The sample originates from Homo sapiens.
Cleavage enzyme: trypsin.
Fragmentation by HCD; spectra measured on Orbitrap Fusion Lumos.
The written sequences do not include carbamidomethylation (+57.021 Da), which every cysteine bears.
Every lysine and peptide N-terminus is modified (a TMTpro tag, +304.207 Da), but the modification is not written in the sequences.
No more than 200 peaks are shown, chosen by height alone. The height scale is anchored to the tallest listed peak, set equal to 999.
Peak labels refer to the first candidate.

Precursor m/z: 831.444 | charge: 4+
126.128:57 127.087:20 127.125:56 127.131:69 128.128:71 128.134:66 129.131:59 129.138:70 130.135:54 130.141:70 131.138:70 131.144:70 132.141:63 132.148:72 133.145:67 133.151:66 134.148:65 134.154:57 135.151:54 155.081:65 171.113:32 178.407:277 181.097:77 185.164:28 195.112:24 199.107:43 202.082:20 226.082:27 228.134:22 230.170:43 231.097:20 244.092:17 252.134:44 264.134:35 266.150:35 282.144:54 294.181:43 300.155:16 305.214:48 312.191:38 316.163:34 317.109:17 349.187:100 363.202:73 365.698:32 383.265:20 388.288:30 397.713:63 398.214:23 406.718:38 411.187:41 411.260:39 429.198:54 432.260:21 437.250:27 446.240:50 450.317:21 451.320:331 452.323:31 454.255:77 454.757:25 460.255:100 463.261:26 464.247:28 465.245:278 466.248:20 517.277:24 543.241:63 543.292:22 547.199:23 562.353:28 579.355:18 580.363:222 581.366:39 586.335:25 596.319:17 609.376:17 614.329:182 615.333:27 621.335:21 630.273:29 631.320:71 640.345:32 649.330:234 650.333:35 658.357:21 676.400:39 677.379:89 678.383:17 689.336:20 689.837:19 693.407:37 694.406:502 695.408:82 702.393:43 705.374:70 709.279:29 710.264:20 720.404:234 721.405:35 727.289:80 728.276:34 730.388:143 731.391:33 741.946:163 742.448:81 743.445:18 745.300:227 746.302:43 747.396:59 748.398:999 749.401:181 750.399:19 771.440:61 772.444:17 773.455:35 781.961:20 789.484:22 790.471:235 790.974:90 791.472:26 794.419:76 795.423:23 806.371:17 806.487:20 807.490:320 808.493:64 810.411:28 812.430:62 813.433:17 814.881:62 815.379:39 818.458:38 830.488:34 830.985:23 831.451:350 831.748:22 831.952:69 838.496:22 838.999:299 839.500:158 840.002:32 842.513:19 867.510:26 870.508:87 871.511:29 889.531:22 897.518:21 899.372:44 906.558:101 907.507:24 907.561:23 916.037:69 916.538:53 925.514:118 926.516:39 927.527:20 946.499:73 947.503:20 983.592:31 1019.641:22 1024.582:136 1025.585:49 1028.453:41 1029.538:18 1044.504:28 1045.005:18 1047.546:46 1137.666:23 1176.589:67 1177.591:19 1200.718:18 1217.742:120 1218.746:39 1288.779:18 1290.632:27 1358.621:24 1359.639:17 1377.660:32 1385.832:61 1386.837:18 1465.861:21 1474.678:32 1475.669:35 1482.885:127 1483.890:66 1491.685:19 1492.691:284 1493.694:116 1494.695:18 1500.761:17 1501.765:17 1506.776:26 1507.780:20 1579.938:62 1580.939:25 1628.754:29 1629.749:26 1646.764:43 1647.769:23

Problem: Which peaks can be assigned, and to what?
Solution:
b4	748.398
y3	694.406
y1	451.320
y4	807.490
y13^2	838.999
b11	1492.691
b1	465.245
y12^2	790.471
a4	720.404
b3	649.330
y2	580.363
b4+i	749.401
y11^2	741.946
y13^2+i	839.500
b4-H2O	730.388
y11	1482.885
y8	1217.742
b11+i	1493.694
y5	906.558
internal-PGPP	349.187
internal-PPPPA	460.255
y12^2+i	790.974
y3-NH3	677.379
y3+i	695.408
y11^2+i	742.448
internal-PT-H2O	181.097
internal-PPPA	363.202
b6	946.499
tag reporter	132.148
tag reporter	128.128
b3-H2O	631.320
tag reporter	129.138
tag reporter	131.138
tag reporter	131.144
tag reporter	130.141
y15^2	916.037
tag reporter	127.131
tag reporter	133.145
b8	1176.589
tag reporter	128.134
tag reporter	133.151
y11+i	1483.890
tag reporter	134.148
internal-PG	155.081
y4+i	808.493
internal-PTTEN	543.241
tag reporter	132.141
y12	1579.938
y10	1385.832
tag reporter	129.131
tag reporter	134.154
tag reporter	126.128
tag reporter	127.125
internal-PTTE	429.198
tag reporter	130.135
tag reporter	135.151
internal-PTT-H2O	282.144
y15^2+i	916.538
internal-PGPPP	446.240
tag ion	305.214
b7	1047.546
internal-PGP	252.134
internal-PT	199.107
b13	1646.764
internal-PTL-H2O	294.181
y8+i	1218.746
y2+i	581.366
y3-H2O	676.400
internal-PTLV	411.260
internal-PTL	312.191
internal-PPA	266.150
b11-NH3	1475.669
b3+i	650.333
a4+i	721.405
b4-H2O+i	731.391
internal-PT-CO	171.113
y13^2+2i	840.002
b10	1377.660
b11-H2O	1474.678
y1+i	452.323
internal-PTTENS	630.273
b13-H2O	1628.754
y2-H2O	562.353
internal-PPAPT	464.247
b9	1290.632
a1	437.250
internal-EN-H2O	226.082
y12^2+2i	791.472
b13-H2O+i	1629.749
y14^2	867.510
y12+i	1580.939
internal-PP	195.112
b13+i	1647.769
y5+i	907.561
internal-IN	228.134
y4-H2O	789.484
internal-PGPPPP	543.292
y6	1019.641
y5-NH3	889.531
a3	621.335
y11-NH3	1465.861
internal-NS	202.082
b6+i	947.503
b1+i	466.248
y12-NH3^2	781.961
internal-PG-CO	127.087
internal-TE	231.097
b4+2i	750.399
b8+i	1177.591
y9	1288.779
b11+2i	1494.695
y10+i	1386.837
y8-NH3	1200.718
b7-H2O	1029.538
y8^2	609.376
y3-NH3+i	678.383
internal-EN	244.092
internal-NSD	317.109
internal-PTT	300.155

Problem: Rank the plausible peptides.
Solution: CPSVPTTENSDPGPPPPAPTLVINEK
Posterior probability: 0.99